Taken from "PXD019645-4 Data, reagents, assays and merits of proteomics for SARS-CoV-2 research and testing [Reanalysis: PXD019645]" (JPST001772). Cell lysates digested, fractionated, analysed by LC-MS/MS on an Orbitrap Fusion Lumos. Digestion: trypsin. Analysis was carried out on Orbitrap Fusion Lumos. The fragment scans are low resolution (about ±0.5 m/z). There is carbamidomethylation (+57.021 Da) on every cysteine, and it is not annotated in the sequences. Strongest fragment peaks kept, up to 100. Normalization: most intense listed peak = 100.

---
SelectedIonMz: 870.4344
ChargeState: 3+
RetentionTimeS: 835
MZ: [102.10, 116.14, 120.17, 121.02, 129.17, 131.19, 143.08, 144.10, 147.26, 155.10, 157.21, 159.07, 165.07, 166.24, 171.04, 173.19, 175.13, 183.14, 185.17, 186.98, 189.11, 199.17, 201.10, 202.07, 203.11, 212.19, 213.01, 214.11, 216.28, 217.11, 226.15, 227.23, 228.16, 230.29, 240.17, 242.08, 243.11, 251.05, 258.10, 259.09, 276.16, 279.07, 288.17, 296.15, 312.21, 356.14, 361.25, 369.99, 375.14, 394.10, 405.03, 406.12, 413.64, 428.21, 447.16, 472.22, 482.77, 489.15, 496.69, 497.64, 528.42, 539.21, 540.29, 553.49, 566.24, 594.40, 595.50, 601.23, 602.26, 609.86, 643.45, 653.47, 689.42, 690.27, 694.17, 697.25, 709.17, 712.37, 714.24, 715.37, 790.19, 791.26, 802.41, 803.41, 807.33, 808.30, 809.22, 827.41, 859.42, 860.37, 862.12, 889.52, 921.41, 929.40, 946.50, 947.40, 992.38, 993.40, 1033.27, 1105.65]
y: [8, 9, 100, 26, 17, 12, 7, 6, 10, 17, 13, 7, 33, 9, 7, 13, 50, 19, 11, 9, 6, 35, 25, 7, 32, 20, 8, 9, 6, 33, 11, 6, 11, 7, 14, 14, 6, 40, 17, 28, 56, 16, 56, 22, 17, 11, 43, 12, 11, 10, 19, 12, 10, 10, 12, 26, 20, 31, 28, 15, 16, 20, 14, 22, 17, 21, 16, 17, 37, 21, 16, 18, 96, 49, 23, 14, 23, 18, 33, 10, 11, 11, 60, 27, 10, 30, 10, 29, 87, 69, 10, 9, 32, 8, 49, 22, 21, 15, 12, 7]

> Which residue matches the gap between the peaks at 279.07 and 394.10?
The separation is 115.03, consistent with aspartate (D) at residue mass 115.03.

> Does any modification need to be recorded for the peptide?
No, there is none to report.

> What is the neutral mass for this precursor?
2608.281 Da, obtained as 3 × (m/z − 1.00728).

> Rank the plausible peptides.
FMDGDKNIAIISEAASSGISLQADR [secure]

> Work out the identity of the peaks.
imm F = 120.17, y1+ = 175.13, a2+ = 251.05, b2+ = 279.07, y3+ = 361.25, b3+ = 394.10, y4-NH3+ = 472.22, y4+ = 489.15, b9++ = 496.69, b10++ = 553.49, b5+ = 566.24, y5+ = 602.26, b11++ = 609.86, b12++ = 653.47, y6+ = 689.42, y6+ M+1 = 690.27, b7-NH3+ = 791.26, y7+ = 802.41, y7+ M+1 = 803.41, b7+ = 808.30, b7+ M+1 = 809.22, y8+ = 859.42, b8+ = 921.41, y9-NH3+ = 929.40, y9+ = 946.50, y9+ M+1 = 947.40, b9+ = 992.38, b9+ M+1 = 993.40, b10+ = 1105.65

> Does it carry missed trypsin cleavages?
1, C-terminal to K6.

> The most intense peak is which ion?
Ion: imm F. m/z: 120.17. Corresponds to the immonium ion of phenylalanine.

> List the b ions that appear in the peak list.
b2, b3, b5, b7, b8, b9, b10, b11 and b12.

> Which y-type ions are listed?
y1, y3, y4, y5, y6, y7, y8 and y9.